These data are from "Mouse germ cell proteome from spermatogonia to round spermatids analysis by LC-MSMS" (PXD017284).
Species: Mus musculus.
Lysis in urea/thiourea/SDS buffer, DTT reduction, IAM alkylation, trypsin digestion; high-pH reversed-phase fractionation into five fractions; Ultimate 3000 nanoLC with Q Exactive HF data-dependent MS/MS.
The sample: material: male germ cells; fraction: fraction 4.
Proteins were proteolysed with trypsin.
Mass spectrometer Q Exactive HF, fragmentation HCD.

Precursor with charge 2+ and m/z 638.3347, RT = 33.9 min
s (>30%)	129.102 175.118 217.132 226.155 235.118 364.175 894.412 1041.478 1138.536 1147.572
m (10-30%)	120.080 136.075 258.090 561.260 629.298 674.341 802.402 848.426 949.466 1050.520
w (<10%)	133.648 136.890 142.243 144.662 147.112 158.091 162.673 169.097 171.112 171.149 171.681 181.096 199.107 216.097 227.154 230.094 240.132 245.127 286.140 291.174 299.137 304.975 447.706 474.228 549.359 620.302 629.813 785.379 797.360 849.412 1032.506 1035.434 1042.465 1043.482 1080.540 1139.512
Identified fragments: 175.118 is y1 +R; 474.228 is y4 +SPD; 561.260 is y5 +S; 674.341 is y6 +L; 802.402 is y7 +Q; 949.466 is y8 +F; 1050.520 is y9 +T; 1147.572 is y10 +P; 226.155 is b2 +KP; 158.091 is y1-NH3; 785.379 is y7-NH3; 1032.506 is y9-H2O; 120.080 is imm(F)
Peptide call: KPTFQLSSPDR (high)
Formula: C56H90N16O18
Calculated monoisotopic mass: 1274.6619 Da
Mass error: -5.5 ppm
Intensity explained: 29%
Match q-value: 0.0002
From protein: Deoxynucleotidyltransferase terminal-interacting protein 2 (Dnttip2, Q8R2M2)
Protein positions: 346-356
Taxon: Mus musculus
Neutral mass: 1274.655 Da
Order not shown by the fragments: S8-D10